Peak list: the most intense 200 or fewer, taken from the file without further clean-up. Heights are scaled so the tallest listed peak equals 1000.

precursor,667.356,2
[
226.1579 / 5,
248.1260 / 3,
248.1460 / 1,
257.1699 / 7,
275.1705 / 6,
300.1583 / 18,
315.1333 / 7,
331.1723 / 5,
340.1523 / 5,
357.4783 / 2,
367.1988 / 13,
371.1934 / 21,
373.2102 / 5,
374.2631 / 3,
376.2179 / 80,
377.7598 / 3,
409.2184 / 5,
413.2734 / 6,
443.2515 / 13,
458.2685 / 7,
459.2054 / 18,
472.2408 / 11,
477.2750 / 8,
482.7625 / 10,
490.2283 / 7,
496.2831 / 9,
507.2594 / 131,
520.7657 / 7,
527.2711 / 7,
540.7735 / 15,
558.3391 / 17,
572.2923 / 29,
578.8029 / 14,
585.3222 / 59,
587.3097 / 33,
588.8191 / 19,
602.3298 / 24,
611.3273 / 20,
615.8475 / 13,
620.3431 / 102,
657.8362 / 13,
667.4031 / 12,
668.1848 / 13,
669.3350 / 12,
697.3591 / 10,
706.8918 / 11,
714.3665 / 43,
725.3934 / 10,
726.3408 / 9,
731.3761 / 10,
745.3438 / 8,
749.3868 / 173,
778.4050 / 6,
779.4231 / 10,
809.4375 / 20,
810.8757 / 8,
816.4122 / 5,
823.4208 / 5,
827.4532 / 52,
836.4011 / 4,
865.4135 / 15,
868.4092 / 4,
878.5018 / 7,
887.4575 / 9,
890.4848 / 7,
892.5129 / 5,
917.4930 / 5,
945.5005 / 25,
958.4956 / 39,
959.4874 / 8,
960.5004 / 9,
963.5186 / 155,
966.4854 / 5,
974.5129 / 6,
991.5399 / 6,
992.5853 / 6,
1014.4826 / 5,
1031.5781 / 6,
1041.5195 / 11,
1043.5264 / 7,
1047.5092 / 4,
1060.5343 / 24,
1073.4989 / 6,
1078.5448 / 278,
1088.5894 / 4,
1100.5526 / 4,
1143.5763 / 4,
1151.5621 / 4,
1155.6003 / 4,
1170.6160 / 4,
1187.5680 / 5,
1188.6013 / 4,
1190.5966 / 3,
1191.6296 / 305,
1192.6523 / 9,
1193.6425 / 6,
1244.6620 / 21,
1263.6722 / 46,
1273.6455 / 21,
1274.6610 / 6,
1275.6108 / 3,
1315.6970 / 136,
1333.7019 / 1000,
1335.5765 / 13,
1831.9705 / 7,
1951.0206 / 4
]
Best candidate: AALDK(hib)ELMTQK
Match probability: 90%
Explained intensity: 77%; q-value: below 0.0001; Species: Mus musculus; Precursor neutral mass: 1332.697 Da
Fragment matches: 1333.7019 = p, 1191.6296 = y9, 1078.5448 = y8, 749.3868 = y6, 963.5186 = y7, 507.2594 = y4, 620.3431 = y5, 376.2179 = y3, 585.3222 = b5, 827.4532 = b7, 714.3665 = b6, 958.4956 = b8, 587.3097 = y9-18(2+), 572.2923 = int LDK(hib)E, 945.5005 = y7-18, 1060.5343 = y8-18, 602.3298 = y5-18, 1244.6620 = y10-18, 371.1934 = b4, 809.4375 = b7-18, 459.2054 = int DK(hib)E, 443.2515 = int LDK(hib), 1041.5195 = b9-18, 731.3761 = y6-18, 490.2283 = y4-17, 275.1705 = y2

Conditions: In terms of species, the sample is from Mus musculus. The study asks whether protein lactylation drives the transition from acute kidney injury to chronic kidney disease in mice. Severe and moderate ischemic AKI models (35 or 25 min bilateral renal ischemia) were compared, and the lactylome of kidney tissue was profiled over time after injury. Conditions of this sample: material: kidney. Proteins were cut into peptides with trypsin. Note that the instrument was timsTOF Pro. Charge deconvolution was applied to those fragments whose charge was readable.